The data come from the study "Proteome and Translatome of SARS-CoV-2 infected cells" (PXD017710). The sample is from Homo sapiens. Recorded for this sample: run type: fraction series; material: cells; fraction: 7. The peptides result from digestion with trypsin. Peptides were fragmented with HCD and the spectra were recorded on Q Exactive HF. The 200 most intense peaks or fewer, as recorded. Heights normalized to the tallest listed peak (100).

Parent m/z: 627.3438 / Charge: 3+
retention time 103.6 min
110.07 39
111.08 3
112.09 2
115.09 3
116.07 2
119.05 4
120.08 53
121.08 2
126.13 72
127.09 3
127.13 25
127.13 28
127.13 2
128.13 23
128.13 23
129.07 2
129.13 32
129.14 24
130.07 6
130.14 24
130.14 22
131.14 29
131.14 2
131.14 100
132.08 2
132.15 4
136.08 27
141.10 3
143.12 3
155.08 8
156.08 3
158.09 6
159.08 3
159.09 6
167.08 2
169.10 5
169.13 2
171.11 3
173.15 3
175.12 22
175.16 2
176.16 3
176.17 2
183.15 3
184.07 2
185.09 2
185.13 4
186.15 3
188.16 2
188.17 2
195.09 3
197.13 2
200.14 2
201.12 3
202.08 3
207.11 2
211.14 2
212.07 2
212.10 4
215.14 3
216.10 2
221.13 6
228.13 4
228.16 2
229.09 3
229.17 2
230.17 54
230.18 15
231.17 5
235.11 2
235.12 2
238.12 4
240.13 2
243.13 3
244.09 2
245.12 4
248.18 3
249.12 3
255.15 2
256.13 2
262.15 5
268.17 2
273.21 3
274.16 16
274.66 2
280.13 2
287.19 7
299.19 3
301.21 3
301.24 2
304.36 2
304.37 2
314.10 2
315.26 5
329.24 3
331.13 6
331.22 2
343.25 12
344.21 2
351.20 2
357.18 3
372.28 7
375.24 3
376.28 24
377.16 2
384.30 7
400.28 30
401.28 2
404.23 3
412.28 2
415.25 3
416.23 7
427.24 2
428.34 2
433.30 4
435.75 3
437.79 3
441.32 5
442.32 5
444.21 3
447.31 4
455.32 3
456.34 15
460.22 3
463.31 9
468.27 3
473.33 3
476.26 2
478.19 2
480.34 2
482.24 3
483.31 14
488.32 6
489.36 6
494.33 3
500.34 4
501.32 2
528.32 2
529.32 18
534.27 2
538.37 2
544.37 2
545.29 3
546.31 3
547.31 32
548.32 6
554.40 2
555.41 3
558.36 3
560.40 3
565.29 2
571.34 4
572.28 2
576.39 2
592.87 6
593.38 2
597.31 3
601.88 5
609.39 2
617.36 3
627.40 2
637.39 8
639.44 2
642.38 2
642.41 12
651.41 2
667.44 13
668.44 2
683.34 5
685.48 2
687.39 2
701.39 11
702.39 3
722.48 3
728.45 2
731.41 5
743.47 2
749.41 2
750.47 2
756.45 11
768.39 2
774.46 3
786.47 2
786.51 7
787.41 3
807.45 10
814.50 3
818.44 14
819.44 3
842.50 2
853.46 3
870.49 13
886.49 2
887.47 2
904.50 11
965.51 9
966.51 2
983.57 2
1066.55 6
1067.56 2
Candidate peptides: {"(tmt)-GLM(ox)PGLTFSNELISR": "high, 99%"}
Mods: a TMT 6/10/11-plex tag on the N-terminus and oxidation on M3
Precursor mass error: +1.0 ppm
Bonds covered: 13 of 14
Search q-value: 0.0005
Observed mass: 1879.010 Da
Order taken from the database: P4-G5
Peak identities: 175.12 [y1]; 262.15 [y2]; 375.24 [y3]; 488.32 [y4]; 617.36 [y5]; 731.41 [y6]; 818.44 [y7]; 965.51 [y8]; 1066.55 [y9]; 287.19 [b1]; 400.28 [b2]; 547.31 [b3]; 701.39 [b5]; 158.09 [y1-NH3]; 245.12 [y2-NH3]; 483.31 [b3-CH4SO]; 637.39 [b5-CH4SO]; 750.47 [b6-CH4SO]; 372.28 [a2]; 268.17 [int. PGL]; 331.13 [int. SNE]; 357.18 [int. NEL]; 444.21 [int. SNEL]; 478.19 [int. FSNE]; 112.09 [R-NH3 immonium]; 120.08 [F immonium]; 230.17 [whole tag]; 126.13 [tag reporter]; 127.13 [tag reporter]; 127.13 [tag reporter]; 127.13 [tag reporter]; 128.13 [tag reporter]; 128.13 [tag reporter]; 129.13 [tag reporter]; 129.14 [tag reporter]; 130.14 [tag reporter]; 130.14 [tag reporter]; 131.14 [tag reporter]; 131.14 [tag reporter]; 131.14 [tag reporter]; 121.08 [F immonium isotope]; 132.15 [tag reporter isotope]; 231.17 [whole tag isotope]; 401.28 [b2 isotope]; 548.32 [b3 isotope]; 702.39 [b5 isotope]; 819.44 [y7 isotope]; 966.51 [y8 isotope]; 1067.56 [y9 isotope]